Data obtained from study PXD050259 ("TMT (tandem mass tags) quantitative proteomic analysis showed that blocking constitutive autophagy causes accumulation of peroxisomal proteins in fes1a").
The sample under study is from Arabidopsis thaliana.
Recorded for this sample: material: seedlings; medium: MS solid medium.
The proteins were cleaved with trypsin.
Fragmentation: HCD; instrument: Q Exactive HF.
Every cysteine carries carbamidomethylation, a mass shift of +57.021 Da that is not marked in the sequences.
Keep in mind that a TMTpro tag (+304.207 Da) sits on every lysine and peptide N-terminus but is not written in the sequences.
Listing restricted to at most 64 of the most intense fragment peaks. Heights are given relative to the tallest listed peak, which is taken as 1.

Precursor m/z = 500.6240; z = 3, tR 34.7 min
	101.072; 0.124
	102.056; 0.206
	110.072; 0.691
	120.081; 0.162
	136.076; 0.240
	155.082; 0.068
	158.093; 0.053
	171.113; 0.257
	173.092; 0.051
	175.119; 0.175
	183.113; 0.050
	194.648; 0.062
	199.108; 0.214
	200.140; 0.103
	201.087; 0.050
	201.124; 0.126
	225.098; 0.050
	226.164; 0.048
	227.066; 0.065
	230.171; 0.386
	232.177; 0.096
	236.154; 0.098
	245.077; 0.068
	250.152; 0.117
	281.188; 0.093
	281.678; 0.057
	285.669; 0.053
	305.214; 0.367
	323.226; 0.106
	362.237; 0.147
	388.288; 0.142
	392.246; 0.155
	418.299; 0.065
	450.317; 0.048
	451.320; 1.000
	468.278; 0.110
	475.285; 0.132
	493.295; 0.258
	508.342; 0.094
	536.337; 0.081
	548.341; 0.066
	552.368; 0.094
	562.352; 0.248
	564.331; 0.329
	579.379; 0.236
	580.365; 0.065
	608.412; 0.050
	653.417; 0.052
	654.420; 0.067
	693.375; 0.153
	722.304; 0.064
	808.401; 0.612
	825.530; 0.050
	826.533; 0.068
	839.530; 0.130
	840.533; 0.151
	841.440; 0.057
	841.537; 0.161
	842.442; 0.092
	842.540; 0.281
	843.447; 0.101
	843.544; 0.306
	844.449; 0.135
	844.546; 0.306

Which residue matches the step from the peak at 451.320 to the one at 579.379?
Between the peaks lies a gap of 128.059, matching glutamine (Q), for which the residue mass is 128.059.

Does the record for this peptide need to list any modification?
Nope.

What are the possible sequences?
STAEDLQK (99%)

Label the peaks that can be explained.
imm. Q = 101.072, imm. E = 102.056, y1++ = 226.164, y2-NH3++ = 281.678, intact tag = 305.214, b1 = 392.246, y1 = 451.320, b2-H2O = 475.285, b2 = 493.295, a3 = 536.337, y2-NH3 = 562.352, b3 = 564.331, y2 = 579.379, b4 = 693.375, b5 = 808.401